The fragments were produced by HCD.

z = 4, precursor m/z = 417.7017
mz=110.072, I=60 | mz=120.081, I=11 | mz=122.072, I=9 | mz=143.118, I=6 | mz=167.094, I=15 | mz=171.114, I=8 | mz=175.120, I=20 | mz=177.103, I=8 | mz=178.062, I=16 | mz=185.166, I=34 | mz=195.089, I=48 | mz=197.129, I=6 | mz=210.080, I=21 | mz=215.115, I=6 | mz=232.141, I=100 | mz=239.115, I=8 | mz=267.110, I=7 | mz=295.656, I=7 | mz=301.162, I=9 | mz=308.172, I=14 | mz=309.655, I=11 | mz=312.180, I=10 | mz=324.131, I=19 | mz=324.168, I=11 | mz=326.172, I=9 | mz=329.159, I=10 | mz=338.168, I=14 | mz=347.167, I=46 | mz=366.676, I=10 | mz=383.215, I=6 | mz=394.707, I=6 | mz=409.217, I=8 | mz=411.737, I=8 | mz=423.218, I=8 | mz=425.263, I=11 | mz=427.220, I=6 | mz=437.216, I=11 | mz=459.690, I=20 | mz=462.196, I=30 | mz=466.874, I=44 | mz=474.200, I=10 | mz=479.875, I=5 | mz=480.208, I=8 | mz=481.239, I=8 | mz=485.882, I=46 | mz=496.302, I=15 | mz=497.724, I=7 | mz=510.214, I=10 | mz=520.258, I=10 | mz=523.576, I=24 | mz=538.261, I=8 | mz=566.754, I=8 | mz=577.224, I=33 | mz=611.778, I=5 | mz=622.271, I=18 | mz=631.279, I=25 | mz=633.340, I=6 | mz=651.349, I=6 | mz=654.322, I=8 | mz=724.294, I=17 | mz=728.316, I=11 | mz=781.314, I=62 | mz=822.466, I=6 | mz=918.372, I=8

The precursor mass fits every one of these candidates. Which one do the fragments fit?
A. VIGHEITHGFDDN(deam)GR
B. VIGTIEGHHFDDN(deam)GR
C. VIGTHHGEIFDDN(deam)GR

A, which is VIGHEITHGFDDN(deam)GR. Looking at matched b and y ions, we get 16 for A, 10 for B and 10 for C.

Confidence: firm
What each peak is:
- 232.141: y2
- 781.314: y7
- 110.072: imm. H
- 195.089: int(GH)
- 347.167: y3
- 485.882: y13+++
- 466.874: y12+++
- 185.166: a2
- 577.224: y5
- 462.196: y4
- 631.279: y11++
- 523.576: y14+++
- 459.690: y8++
- 175.120: y1
- 324.131: int(GHE)
- 622.271: y11-H2O++
- 724.294: y6
- 167.094: int(GH-CO)
- 308.172: int(IGH)
- 437.216: int(IGHE)
- 120.081: imm. F
- 728.316: y13++
- 510.214: y9++
- 329.159: y3-H2O
- 566.754: y10++
- 239.115: int(TH)
- 481.239: int(HEIT)
- 918.372: y8
- 171.114: int(IG)
- 267.110: int(HE)
- 143.118: int(IG-CO)
- 215.115: y2-NH3